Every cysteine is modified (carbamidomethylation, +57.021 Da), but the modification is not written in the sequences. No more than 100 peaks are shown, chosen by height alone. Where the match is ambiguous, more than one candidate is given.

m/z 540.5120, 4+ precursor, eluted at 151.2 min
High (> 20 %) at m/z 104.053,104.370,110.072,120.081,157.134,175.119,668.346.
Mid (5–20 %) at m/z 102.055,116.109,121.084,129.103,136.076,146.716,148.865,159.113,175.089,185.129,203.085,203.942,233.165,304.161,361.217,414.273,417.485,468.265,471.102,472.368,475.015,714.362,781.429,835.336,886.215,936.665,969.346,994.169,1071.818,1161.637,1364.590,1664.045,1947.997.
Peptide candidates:
#1 MASVAFHNMNQFLAEGHVR (0.90)
Precursor mass error: -0.5 ppm | Backbone bonds with an ion: 5 of 18 | From protein: ADP-L-glycero-D-manno-heptose-6-epimerase (hldD, Q7WGU9) | Taxon: Bordetella bronchiseptica | Stretches of unproven order: M1-A2, S3-F12, A14-E15, G16-V18
Ions assigned:
  120.081 immonium F
  175.119 y1
  157.134 internal-LA-CO
  110.072 immonium H
  668.346 y6
  104.053 immonium M
  175.089 a2
  203.085 b2
  102.055 immonium E
  468.265 y4
  121.084 immonium F iso1
  781.429 y7
  185.129 internal-LA

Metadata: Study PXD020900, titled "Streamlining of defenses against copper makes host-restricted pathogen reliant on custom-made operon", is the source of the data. The origin of the sample is Bordetella bronchiseptica. Conditions of this sample: material: cells; medium: Stainer-Scholte medium. Cleaved with trypsin. MS/MS acquired on Q Exactive.